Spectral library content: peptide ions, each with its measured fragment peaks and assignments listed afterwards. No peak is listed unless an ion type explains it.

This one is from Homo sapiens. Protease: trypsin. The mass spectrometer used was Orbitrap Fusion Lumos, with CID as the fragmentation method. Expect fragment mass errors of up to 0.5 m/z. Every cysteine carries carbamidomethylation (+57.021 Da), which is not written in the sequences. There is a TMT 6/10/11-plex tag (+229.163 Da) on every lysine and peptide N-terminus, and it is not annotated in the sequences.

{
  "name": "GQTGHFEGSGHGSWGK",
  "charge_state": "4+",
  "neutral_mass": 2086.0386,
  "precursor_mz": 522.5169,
  "mz": [355.72,376.31,415.23,429.26,433.20,442.29,461.33,490.38,493.88,518.10,551.46,573.35,585.38,594.34,615.85,619.41,620.35,662.98,689.52,706.43,735.14,763.50],
  "h": [45,11,10,21,97,47,62,100,22,16,16,24,16,13,24,47,10,38,55,17,11,22],
  "assignment": ["b5^2","y1","b2","b6^2","y2","b11^3","b12^3","b13^3","b7^2","precursor-H2O^4","y9^2","b4","b10-H2O^2","b10^2","y10^2","y3","y3 M+1","b11^2","y11^2","y4","b13^2","y5"]
}
Confidence: 0.99